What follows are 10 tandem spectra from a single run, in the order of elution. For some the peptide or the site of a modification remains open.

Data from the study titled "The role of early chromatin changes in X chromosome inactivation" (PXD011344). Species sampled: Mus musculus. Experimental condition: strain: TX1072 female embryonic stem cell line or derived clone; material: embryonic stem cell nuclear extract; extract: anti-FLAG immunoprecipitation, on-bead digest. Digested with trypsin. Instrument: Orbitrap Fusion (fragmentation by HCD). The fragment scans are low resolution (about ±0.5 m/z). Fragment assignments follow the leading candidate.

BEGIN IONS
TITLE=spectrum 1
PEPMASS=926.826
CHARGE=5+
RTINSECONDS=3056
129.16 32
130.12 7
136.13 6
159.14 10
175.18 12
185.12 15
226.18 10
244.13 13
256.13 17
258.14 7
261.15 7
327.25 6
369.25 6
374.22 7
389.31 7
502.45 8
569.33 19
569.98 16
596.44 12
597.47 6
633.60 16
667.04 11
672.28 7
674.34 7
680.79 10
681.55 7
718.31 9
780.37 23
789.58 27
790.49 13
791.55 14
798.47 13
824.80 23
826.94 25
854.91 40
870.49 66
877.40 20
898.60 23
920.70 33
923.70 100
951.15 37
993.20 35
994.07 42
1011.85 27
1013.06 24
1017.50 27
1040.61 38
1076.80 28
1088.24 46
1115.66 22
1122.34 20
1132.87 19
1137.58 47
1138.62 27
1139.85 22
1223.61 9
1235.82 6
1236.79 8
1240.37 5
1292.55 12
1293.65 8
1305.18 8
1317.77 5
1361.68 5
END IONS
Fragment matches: Y immonium at 136.13, y1 at 175.18, y3 2+ at 185.12, b2-H2O at 244.13, y3 at 369.25, b3-NH3 at 374.22, b6 2+ at 389.31, y10 2+ at 569.33, y5 at 596.44, y5 isotope at 597.47, y11 2+ at 633.60, b11 2+ at 680.79, y7-H2O at 780.37, b19 3+ at 789.58, y7 at 798.47, b21 3+ at 870.49, b23 3+ at 951.15, b25 3+ at 1017.50, y9 at 1040.61, b28 3+ at 1122.34, y20 2+ at 1132.87, y10 at 1137.58, y10 isotope at 1138.62, b10 at 1223.61, b20 2+ at 1240.37
Top hit: FNEDRDFQGNHFDQYEEGHLEIEQASLDKPIESDNIGHR as its M+1 isotope
Confidence: 75%
Alternative assignments: other (25%)
Observed mass: 4629.094 Da (M+1 peak)

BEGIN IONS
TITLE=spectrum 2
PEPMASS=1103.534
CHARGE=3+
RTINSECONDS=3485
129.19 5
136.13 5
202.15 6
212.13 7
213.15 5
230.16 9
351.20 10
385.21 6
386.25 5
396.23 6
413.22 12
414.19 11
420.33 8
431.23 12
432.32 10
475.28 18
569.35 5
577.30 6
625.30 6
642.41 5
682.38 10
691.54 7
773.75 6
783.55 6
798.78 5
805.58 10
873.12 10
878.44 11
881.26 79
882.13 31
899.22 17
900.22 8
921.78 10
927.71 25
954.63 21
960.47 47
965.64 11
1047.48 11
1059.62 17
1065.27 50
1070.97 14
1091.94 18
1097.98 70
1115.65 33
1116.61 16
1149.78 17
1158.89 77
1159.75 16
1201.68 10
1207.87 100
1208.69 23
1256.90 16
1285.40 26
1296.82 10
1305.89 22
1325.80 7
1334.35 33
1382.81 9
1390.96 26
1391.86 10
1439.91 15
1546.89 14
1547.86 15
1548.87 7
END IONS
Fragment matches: Y immonium at 136.13, a2 at 202.15, b2-H2O at 212.13, b2 at 230.16, b4-H2O at 413.22, b4 at 431.23, y4 at 475.28, b6-NH3 at 625.30, b7-NH3 at 682.38, y6 at 691.54, y21 3+ at 805.58, b9-NH3 at 878.44, y16 2+ at 899.22, y26 3+ at 960.47, p-H3PO4 3+ at 1070.97, y10 at 1115.65, y10 isotope at 1116.61, y20 2+ or y21-H3PO4 2+ at 1158.89, y21 2+ at 1207.87, y23-H3PO4 2+ or y22 2+ at 1256.90, y24-H3PO4 2+ at 1285.40, y23-H2O 2+ at 1296.82, y23 2+ at 1305.89, y24 2+ at 1334.35, y26-H3PO4 2+ or y25 2+ at 1390.96, y26 2+ at 1439.91
Top hit: QTSNPNGPVPQYQTTTRVGS(ph)PLTLTDAQTR
Confidence: 65%
Alternative assignments: QTSNPNGPVPQY(ph)QTTTRVGSPLTLTDAQTR (10%); other (25%)
Positional isomers that this scan does not fully resolve.
Observed mass: 3307.580 Da

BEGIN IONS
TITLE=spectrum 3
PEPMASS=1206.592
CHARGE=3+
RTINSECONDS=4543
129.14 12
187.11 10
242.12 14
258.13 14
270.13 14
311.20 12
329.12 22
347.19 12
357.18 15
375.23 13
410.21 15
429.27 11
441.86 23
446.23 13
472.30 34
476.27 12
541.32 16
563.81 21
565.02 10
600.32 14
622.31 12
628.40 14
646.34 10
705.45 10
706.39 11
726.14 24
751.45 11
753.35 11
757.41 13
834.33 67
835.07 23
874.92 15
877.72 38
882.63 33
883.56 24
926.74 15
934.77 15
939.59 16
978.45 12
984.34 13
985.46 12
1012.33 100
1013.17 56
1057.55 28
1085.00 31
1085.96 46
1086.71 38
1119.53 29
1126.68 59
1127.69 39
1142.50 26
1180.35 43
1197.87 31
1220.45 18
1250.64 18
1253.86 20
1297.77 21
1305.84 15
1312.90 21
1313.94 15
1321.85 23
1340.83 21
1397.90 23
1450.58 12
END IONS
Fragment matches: b2 at 187.11, b3-H2O or y2-H2O at 270.13, a4 at 347.19, b4-H2O or y3-H2O at 357.18, y3 or b4 at 375.23, y8 2+ at 441.86, b5 at 446.23, y4 at 472.30, y10 2+ at 563.81, y5 at 600.32, y11 2+ at 628.40, y16 2+ at 834.33, y17 2+ at 877.72, y8 at 882.63, y20 2+ at 1012.33, y21 2+ at 1085.96, y10 at 1126.68, y10 isotope at 1127.69, y12 at 1312.90, y12 isotope at 1313.94
Top hit: VSTSAFGSSNSSFSTFPTASPGSLGEPFPANKPSLR as its M+1 isotope
Confidence: 40%
Alternative assignments: VSTSAFGSSNSSFSTFPTASPGSLGEPFPAN(deam)KPSLR (10%); other (50%)
Either deamidation, or the instrument picked a heavier isotope.
Observed mass: 3616.754 Da (M+1 peak)

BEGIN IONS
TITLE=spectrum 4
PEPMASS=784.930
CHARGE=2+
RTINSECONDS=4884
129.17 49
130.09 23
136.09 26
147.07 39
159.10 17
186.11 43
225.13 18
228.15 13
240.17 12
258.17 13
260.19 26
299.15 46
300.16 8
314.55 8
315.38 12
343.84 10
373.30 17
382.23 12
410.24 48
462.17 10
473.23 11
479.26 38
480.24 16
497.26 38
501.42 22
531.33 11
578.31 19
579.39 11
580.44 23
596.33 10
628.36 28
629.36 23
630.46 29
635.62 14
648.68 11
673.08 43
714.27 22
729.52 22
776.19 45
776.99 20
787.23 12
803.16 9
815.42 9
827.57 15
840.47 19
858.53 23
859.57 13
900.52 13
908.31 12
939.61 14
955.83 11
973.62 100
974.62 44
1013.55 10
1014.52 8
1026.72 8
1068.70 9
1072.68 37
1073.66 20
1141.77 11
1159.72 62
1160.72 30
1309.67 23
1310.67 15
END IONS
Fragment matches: none
Top hit: unidentified
Observed mass: 1567.845 Da

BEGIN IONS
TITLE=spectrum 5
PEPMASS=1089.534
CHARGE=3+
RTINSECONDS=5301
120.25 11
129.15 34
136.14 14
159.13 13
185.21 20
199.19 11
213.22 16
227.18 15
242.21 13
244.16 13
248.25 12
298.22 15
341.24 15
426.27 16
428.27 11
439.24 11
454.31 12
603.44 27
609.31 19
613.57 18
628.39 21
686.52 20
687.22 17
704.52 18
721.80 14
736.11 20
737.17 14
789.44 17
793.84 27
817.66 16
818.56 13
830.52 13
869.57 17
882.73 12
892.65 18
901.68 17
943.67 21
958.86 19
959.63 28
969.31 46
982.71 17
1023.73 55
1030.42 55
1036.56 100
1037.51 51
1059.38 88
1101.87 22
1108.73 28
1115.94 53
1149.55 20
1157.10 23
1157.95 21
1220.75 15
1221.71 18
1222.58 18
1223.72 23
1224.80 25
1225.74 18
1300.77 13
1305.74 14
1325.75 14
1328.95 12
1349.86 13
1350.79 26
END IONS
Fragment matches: F immonium at 120.25, y1-H2O at 129.15, a2 at 185.21, b2 at 213.22, y2 at 248.25, b4 at 341.24, b5 at 454.31, y5 at 609.31, b7-H2O or b13 2+ at 686.52, b7 at 704.52, b14 2+ at 736.11, b15 2+ at 793.84, b8 at 817.66, b17-H2O 2+ at 892.65, b17 2+ at 901.68, b19 2+ at 1023.73, y9 at 1036.56, y9 isotope at 1037.51, b20 2+ at 1059.38, b21 2+ at 1115.94, y10 at 1149.55, y11 at 1220.75, b12 at 1224.80, b12 isotope at 1225.74, y12 at 1349.86
Top hit: VLAGLLHLGNVHFVDSEDEALPCQVMDDTK as its M+1 isotope
Confidence: 80%
Alternative assignments: VLAGLLHLGN(deam)VHFVDSEDEALPCQVMDDTK (20%)
Either deamidation, or the instrument picked a heavier isotope.
From protein: Unconventional myosin-XIX (Myo19, Q5SV80); Position in protein: 299-328; Taxon: Mus musculus; Observed mass: 3265.580 Da (M+1 peak)

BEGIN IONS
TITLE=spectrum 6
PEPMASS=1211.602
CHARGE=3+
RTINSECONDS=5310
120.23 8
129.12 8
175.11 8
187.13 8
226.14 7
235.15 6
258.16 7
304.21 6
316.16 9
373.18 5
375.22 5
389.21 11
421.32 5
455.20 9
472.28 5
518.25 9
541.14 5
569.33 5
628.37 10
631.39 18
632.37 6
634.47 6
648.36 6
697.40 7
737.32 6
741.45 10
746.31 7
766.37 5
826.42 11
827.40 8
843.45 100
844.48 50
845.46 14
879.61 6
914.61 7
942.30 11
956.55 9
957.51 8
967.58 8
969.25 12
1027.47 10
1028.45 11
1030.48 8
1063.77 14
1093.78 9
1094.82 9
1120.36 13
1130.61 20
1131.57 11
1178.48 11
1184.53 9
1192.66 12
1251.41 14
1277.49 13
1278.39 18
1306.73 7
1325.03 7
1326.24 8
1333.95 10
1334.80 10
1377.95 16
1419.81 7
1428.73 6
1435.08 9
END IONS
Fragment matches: F immonium at 120.23, y1-H2O at 129.12, b2 at 187.13, y2-NH3 at 258.16, b3-H2O or y5 2+ at 316.16, y3 at 389.21, b4 at 421.32, y4 at 518.25, y5 at 631.39, y5 isotope at 632.37, y6 at 746.31, y7-NH3 at 826.42, y7 at 843.45, y7 isotope at 844.48, b9 at 879.61, y18 2+ at 942.30, y8 at 956.55, y9 at 1027.47, y20 2+ at 1063.77, y21 2+ at 1120.36, y10 at 1130.61, y22 2+ at 1184.53, y24 2+ at 1277.49, y26 2+ at 1377.95, y13 at 1428.73, y27 2+ or b29-H2O 2+ at 1435.08
Top hit: VSFSSSGLNSLEGEINKGPN(deam)VSGLQCAIPDLENQK
Confidence: 50%
Alternative assignments: VSFSSSGLNSLEGEIN(deam)KGPNVSGLQCAIPDLENQK (30%); VSFSSSGLNSLEGEINKGPNVSGLQCAIPDLENQK as its M+1 isotope (10%)
Observed mass: 3631.784 Da

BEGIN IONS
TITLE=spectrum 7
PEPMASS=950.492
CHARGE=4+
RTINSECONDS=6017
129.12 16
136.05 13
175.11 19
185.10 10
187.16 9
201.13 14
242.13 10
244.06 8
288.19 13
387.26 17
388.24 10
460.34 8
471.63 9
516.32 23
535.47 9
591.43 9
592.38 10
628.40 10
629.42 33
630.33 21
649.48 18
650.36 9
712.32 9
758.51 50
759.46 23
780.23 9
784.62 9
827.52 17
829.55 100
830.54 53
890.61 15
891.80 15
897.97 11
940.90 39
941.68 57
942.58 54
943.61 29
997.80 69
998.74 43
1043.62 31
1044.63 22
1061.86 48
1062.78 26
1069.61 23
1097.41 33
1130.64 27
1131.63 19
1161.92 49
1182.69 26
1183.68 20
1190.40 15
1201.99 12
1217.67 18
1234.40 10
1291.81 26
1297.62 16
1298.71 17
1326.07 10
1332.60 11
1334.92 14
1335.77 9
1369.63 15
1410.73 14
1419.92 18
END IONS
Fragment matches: y1 at 175.11, y2 at 288.19, y3 at 387.26, y4 at 516.32, b9 2+ at 535.47, y5 at 629.42, b11 2+ at 649.48, b6 at 712.32, y6 at 758.51, y6 isotope at 759.46, b7 or b14 2+ at 827.52, y7 at 829.55, y7 isotope at 830.54, b16 2+ at 940.90, y8 at 942.58, y8 isotope at 943.61, b17 2+ at 997.80, y9 at 1043.62, y9 isotope at 1044.63, b18 2+ at 1061.86, b9 at 1069.61, b19 2+ at 1097.41, y10 at 1130.64, y10 isotope at 1131.63, b20 2+ at 1161.92, b10 at 1182.69, b10 isotope at 1183.68, b21 2+ at 1190.40, y11 at 1217.67, b11 at 1297.62, y12 at 1332.60, b24 2+ at 1334.92, b12 at 1410.73, b26-H2O 2+ or y13 at 1419.92
Top hit: NLQRAEDELLDLQDKVIQAEGSDSSTLAEIEVLR as its M+1 isotope
Confidence: 80%
Alternative assignments: other (20%)
Observed mass: 3797.939 Da (M+1 peak)

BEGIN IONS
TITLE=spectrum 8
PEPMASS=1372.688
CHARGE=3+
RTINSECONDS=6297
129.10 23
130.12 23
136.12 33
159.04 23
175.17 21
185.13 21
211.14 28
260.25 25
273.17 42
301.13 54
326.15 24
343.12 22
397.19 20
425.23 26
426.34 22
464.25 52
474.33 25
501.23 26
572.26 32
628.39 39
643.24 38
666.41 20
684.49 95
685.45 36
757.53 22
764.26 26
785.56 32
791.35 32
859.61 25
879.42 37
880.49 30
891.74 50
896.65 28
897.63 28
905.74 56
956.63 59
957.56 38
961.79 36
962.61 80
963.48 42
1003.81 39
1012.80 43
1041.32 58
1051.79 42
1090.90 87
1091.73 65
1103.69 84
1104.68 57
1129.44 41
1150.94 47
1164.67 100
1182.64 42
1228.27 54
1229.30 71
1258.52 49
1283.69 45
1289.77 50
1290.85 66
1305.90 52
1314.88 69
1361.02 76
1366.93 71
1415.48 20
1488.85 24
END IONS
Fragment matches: y1-H2O at 129.10, y1-NH3 at 130.12, Y immonium at 136.12, W immonium at 159.04, y2 at 260.25, a2 at 273.17, b2 at 301.13, y6 2+ at 343.12, b3 at 464.25, y4 at 474.33, y6-H2O at 666.41, y6 at 684.49, y6 isotope at 685.45, b6 at 764.26, y7 at 785.56, b15-H2O 2+ at 896.65, b15 2+ at 905.74, y9 at 956.63, y9 isotope at 957.56, b17 2+ at 1012.80, b18 2+ at 1041.32, b19 2+ at 1090.90, y10 at 1103.69, y10 isotope at 1104.68, b9 at 1129.44, b22 2+ at 1228.27, y12 at 1289.77, y15 at 1488.85
Top hit: NWYQGDNHNKPMNPLITGVFGATAGAASVFGNTPLDVIK as its M+1 isotope
Confidence: 35%
Alternative assignments: NWYQGDN(deam)HNKPMNPLITGVFGATAGAASVFGNTPLDVIK (25%); NWYQGDNHNKPMN(deam)PLITGVFGATAGAASVFGNTPLDVIK (15%); NWYQGDNHN(deam)KPMNPLITGVFGATAGAASVFGNTPLDVIK (5%); other (20%)
From protein: Tricarboxylate transport protein, mitochondrial (Slc25a1, Q8JZU2); Position in protein: 207-245; Taxon: Mus musculus; Observed mass: 4115.042 Da (M+1 peak)

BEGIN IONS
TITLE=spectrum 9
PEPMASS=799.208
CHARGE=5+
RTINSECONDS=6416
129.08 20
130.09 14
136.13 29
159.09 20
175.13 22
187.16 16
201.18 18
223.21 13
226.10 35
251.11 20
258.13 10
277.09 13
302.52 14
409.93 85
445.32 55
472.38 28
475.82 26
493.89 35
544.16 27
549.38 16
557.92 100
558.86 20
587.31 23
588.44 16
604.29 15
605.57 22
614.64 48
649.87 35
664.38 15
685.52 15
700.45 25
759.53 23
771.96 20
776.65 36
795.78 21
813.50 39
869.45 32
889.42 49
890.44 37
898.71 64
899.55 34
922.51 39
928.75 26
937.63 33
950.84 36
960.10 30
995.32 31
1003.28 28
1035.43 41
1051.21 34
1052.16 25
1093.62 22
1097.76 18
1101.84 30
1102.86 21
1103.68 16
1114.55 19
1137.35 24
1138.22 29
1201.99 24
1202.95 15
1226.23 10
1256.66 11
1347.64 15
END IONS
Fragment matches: y1 at 175.13, a2 at 223.21, b2 at 251.11, b5 2+ at 302.52, b7 2+ at 409.93, b8 2+ at 445.32, y4 at 472.38, y8 2+ at 475.82, b9 2+ at 493.89, b10 2+ at 557.92, y5 at 587.31, b5 at 604.29, b11 2+ at 614.64, b12 2+ at 649.87, y12 2+ or b6-H2O at 685.52, y6 at 700.45, y7 at 813.50, y23 3+ at 869.45, b8 at 889.42, y24 3+ at 898.71, y25 3+ at 922.51, y8 at 950.84, y26 3+ at 960.10, y18 2+ at 1051.21, y19 2+ at 1101.84, b10 at 1114.55, y20 2+ at 1137.35, y21 2+ at 1201.99, y24 2+ at 1347.64
Top hit: HLSEHVDAPQLASGFEATINNFDKNFSAHLLDLLAR as its M+1 isotope
Confidence: 55%
Alternative assignments: HLSEHVDAPQLASGFEATIN(deam)NFDKNFSAHLLDLLAR (20%); other (25%)
Observed mass: 3991.004 Da (M+1 peak)

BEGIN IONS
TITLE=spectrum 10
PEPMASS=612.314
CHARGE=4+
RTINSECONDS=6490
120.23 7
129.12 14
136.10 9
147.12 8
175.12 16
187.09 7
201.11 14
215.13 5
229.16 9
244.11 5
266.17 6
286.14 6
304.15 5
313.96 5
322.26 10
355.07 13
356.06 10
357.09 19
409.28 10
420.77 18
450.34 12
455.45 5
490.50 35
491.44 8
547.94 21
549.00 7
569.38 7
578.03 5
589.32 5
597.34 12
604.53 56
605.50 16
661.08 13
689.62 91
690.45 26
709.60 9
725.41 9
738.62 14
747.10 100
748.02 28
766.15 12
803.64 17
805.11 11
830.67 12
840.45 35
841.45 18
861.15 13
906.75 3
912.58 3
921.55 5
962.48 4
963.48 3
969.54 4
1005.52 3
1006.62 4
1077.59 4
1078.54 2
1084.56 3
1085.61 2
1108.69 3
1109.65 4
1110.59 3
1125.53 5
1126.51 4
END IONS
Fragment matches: F immonium at 120.23, Y immonium at 136.10, y1 at 175.12, b3-H2O at 304.15, b3 at 322.26, y3 at 409.28, b8 2+ at 420.77, b4 at 450.34, y7 2+ at 490.50, y8 2+ at 547.94, a5 at 569.38, b5 at 597.34, y9 2+ at 604.53, y10 2+ at 661.08, y11 2+ at 689.62, b7 at 725.41, y12 2+ at 747.10, y13 2+ at 803.64, b8 at 840.45, b8 isotope at 841.45, y14 2+ at 861.15, y7-NH3 at 962.48, y7-NH3 isotope at 963.48, y8-NH3 at 1077.59, y8-NH3 isotope at 1078.54, b11 at 1125.53, b11 isotope at 1126.51
Top hit: ALHQFGADLDGLLDWLRDAYR as its M+1 isotope
Confidence: 99%
Modified residues: none; Formula: C111H165N31O32; Theoretical neutral mass: 2444.2237 Da; Matched intensity: 63%; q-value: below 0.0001; From protein: Spectrin beta chain (Sptbn4, Q8VIE5); Position in protein: 770-790; Taxon: Mus musculus; Observed mass: 2445.227 Da (M+1 peak)